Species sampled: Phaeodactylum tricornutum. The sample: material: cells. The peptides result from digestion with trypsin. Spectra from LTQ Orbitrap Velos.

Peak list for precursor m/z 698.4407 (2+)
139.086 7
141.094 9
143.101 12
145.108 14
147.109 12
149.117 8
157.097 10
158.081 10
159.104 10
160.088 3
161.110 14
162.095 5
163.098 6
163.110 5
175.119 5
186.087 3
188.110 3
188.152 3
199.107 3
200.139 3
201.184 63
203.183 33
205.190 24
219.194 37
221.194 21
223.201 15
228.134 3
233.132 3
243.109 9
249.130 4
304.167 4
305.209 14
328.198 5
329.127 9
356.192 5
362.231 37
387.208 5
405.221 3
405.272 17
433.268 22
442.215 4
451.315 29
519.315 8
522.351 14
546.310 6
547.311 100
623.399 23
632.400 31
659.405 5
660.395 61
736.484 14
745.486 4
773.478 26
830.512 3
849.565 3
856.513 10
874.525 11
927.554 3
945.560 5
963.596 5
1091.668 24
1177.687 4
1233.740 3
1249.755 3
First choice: (+304.21)-GANIITAK(+304.21)
Chance of being right: 99%
Calculated monoisotopic mass: 1394.8707 Da
Error: -2.7 ppm
Intensity explained: 50%
Cleavages seen: 7 of 7
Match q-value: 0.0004
Measured neutral mass: 1394.867 Da
Fragment assignments:
139.086 7 unassigned
141.094 9 unassigned
143.101 12 unassigned
145.108 14 unassigned
147.109 12 unassigned
149.117 8 unassigned
157.097 10 unassigned
158.081 10 unassigned
159.104 10 unassigned
160.088 3 unassigned
161.110 14 unassigned
162.095 5 unassigned
163.098 6 unassigned
163.110 5 unassigned
175.119 5 unassigned
186.087 3 internal AN
188.110 3 unassigned
188.152 3 unassigned
199.107 3 unassigned
200.139 3 internal NI-CO
201.184 63 unassigned
203.183 33 unassigned
205.190 24 unassigned
219.194 37 unassigned
221.194 21 unassigned
223.201 15 unassigned
228.134 3 internal NI
233.132 3 unassigned
243.109 9 unassigned
249.130 4 unassigned
304.167 4 unassigned
305.209 14 cleaved tag
328.198 5 unassigned
329.127 9 unassigned
356.192 5 unassigned
362.231 37 b_1
387.208 5 unassigned
405.221 3 unassigned
405.272 17 a_2
433.268 22 b_2
442.215 4 unassigned
451.315 29 y_1
519.315 8 a_3
522.351 14 y_2
546.310 6 unassigned
547.311 100 b_3
623.399 23 y_3
632.400 31 a_4
659.405 5 unassigned
660.395 61 b_4
736.484 14 y_4
745.486 4 a_5
773.478 26 b_5
830.512 3 unassigned
849.565 3 y_5
856.513 10 b_6-H2O
874.525 11 b_6
927.554 3 b_7-H2O
945.560 5 b_7
963.596 5 unassigned
1091.668 24 unassigned
1177.687 4 unassigned
1233.740 3 unassigned
1249.755 3 unassigned